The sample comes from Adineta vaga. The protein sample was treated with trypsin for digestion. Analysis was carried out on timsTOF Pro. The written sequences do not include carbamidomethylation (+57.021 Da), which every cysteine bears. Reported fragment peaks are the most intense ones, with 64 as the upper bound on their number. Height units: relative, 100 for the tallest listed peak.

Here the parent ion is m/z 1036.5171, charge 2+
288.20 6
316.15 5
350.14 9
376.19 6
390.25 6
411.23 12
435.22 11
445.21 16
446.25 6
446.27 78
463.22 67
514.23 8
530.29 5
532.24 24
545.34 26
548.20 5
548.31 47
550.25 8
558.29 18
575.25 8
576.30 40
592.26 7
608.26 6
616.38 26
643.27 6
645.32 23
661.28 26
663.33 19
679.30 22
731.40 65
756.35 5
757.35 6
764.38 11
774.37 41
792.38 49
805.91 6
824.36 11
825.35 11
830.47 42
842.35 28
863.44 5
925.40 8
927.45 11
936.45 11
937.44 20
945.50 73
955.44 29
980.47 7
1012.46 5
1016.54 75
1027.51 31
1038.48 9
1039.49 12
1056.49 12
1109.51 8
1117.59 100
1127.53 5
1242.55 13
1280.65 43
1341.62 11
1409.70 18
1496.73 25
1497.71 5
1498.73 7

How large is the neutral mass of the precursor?
Using (m/z − 1.00728) × 2, the mass is 2071.020 Da.

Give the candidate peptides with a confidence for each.
#1 ISFDLSEYTADVDAVGTLR [98%]

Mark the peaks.
1117.59 y11
446.27 y4
1016.54 y10
945.50 y9
463.22 b4
731.40 y7
792.38 b7
548.31 a5
1280.65 y12
830.47 y8
774.37 b7-18
576.30 b5
1027.51 precursor-18^2+
955.44 b8
616.38 y6
545.34 y5
1496.73 y14
645.32 b6-18
937.44 b8-18
663.33 b6
558.29 b5-18
1409.70 y13
445.21 b4-18
1242.55 b11
1056.49 b9
764.38 a7
435.22 a4
1341.62 b12
936.45 y17^2+
927.45 y17-18^2+
350.14 internal SFD
1038.48 b9-18
1109.51 b10-18
376.19 internal FDL
288.20 y2
1127.53 b10
316.15 internal DLS

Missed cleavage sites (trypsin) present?
No.

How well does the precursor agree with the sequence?
Using the theoretical m/z of 1036.5128, one obtains an error of +4.2 ppm.

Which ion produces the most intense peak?
Peak at m/z 1117.59, assigned y11: the last 11 residues (TADVDAVGTLR), charge 1+.

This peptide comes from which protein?
GDP-mannose 4,6 dehydratase (EDS130_LOCUS6275, A0A813UY97, Adineta ricciae), residues 137 to 155 (shared; other genes: 10).